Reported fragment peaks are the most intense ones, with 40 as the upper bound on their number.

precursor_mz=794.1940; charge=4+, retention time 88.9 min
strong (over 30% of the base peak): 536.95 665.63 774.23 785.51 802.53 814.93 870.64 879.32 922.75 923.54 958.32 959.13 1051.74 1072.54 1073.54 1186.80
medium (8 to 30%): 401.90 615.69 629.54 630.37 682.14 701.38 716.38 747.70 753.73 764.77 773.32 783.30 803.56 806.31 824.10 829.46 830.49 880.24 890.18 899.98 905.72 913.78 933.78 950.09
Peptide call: (+229.16)-SALQSINEWASQ(-17.03)TTDGK(+229.16)LPEVTK(+229.16)
Match probability: 70%
Measured neutral mass: 3172.747 Da
Fragment matches: {"401.90": "y5^2+", "629.54": "b4", "665.63": "y8^2+ or b10^2+", "716.38": "b5", "764.77": "b12^2+", "802.53": "y5", "803.56": "y5 isotope", "814.93": "b13^2+", "824.10": "y11^2+", "829.46": "b6", "830.49": "b6 isotope", "879.32": "y12^2+", "922.75": "b15^2+ or y13^2+", "958.32": "y14^2+", "1051.74": "y15^2+", "1072.54": "b8", "1073.54": "b8 isotope", "1186.80": "b18^2+"}

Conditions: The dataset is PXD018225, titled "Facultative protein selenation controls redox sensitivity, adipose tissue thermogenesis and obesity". Sample organism: Mus musculus. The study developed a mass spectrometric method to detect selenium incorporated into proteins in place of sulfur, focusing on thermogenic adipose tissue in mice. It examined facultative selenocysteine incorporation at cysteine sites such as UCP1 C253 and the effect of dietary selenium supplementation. Protein digestion was performed with trypsin. Instrument and fragmentation method: LTQ Orbitrap Velos, CID. Low-resolution MS/MS; allow 0.5 m/z on fragment masses.